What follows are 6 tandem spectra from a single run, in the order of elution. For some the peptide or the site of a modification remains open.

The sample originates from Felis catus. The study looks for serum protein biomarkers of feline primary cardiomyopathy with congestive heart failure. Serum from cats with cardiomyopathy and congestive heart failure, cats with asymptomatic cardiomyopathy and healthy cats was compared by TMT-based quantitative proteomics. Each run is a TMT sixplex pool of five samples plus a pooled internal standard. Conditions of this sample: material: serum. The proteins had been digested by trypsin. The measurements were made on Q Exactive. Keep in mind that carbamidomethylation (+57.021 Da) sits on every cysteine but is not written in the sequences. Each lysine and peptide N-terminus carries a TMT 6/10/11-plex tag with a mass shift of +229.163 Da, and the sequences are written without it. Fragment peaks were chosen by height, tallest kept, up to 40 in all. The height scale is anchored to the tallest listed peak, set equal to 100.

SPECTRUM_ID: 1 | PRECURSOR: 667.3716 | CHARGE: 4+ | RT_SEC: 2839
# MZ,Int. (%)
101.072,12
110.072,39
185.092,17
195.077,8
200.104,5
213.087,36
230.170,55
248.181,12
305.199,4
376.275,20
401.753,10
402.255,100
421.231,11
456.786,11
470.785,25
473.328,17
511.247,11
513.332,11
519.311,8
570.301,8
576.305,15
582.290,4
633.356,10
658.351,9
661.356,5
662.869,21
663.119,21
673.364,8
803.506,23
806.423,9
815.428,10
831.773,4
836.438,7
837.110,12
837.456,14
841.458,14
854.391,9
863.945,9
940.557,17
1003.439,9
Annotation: 110.072: imm. H, 230.170: intact tag, 376.275: y1, 402.255: b3++, 470.785: b4++, 473.328: y2, 519.311: b5++, 576.305: y11+++, 633.356: y3, 662.869: prec-H2O++++, 663.119: prec-NH3++++, 803.506: b3, 806.423: y10-H2O++, 815.428: y10++, 940.557: b4
Proposed peptide: KTDHPP[Oxidation]GPKPCDCPK, probability 0.35; or something unlisted, probability 0.65

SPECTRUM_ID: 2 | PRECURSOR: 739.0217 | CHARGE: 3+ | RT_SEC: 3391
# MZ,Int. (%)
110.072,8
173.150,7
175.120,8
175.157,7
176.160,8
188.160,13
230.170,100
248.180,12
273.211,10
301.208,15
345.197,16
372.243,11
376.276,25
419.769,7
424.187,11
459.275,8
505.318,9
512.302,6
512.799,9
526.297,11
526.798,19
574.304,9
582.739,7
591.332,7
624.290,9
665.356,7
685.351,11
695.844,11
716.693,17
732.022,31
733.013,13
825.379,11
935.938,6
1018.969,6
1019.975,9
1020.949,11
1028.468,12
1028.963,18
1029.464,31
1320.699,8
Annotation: no ion series assigned
Proposed peptide: no peptide assigned

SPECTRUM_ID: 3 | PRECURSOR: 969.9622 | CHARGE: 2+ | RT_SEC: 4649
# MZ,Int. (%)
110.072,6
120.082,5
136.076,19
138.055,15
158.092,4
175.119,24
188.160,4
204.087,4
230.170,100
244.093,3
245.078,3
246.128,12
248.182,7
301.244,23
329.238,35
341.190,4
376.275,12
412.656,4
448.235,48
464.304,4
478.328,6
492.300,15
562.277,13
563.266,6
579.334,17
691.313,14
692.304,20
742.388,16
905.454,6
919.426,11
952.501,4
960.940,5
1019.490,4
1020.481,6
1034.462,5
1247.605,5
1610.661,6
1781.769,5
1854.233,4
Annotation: 136.076: imm. Y, 158.092: y1-NH3, 175.119: y1, 230.170: intact tag, 245.078: int DE, 301.244: a1, 329.238: b1, 448.235: y3, 464.304: a2, 492.300: b2, 563.266: y4, 579.334: b3, 692.304: y5, 742.388: b4, 905.454: b5, 960.940: prec-H2O++, 1019.490: b6, 1034.462: y8, 1247.605: b8, 1610.661: y12
Proposed peptide: VYSYYNLDEN[Deamidated]CIR, probability 0.65; or VYSYYN[Deamidated]LDENCIR, probability 0.30

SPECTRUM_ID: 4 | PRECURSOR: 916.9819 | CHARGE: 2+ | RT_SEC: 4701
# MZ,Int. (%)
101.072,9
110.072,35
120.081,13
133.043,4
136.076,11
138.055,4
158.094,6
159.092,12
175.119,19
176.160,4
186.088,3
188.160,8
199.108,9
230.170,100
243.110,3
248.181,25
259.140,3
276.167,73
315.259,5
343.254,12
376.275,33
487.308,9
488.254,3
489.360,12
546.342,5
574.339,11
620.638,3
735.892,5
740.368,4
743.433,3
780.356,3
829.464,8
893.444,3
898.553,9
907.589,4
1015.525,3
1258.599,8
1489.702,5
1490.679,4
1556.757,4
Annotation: 101.072: imm. Q, 158.094: y1-NH3, 159.092: imm. W, 175.119: y1, 230.170: intact tag, 259.140: y2-NH3, 276.167: y2, 315.259: a1, 343.254: b1, 487.308: b3, 546.342: a4, 574.339: b4, 829.464: b7, 1489.702: y14
Proposed peptide: IGSSPASWIQNADTR at M+1, probability 0.99
Theoretical neutral mass: 1830.9427 Da; Share of listed intensity explained: 56%; Cleavages seen: 6 of 14; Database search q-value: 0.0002

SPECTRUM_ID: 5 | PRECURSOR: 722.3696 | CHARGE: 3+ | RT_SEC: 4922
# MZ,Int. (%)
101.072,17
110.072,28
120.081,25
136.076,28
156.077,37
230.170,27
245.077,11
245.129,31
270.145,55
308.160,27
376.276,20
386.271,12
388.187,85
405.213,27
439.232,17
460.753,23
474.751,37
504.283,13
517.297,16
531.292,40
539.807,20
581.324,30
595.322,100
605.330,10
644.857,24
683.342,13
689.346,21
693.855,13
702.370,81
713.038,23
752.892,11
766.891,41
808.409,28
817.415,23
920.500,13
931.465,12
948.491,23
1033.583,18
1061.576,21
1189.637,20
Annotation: no ion series assigned
Proposed peptide: unidentified

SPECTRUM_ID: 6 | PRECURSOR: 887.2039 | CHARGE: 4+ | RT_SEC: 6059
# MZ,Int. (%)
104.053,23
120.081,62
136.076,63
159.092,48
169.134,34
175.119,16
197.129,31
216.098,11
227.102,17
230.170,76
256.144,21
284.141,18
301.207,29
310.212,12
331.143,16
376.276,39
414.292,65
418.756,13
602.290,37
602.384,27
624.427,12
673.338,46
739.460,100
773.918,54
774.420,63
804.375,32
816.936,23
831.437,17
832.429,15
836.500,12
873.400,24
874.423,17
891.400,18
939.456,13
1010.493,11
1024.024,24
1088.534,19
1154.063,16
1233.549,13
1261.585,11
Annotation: 104.053: imm. M, 159.092: imm. W, 175.119: y1, 230.170: intact tag, 301.207: b1, 414.292: b2, 624.427: b4, 739.460: b5, 816.936: y11++, 831.437: y7, 836.500: b6, 1024.024: y15++, 1088.534: y16++, 1154.063: y17++, 1261.585: y19++
Proposed peptide: AIPLDPWSQMEGIEDWEKESELQQAR at M+2, probability 0.90
Theoretical neutral mass: 3542.7757 Da; Share of listed intensity explained: 41%; Cleavages seen: 12 of 25; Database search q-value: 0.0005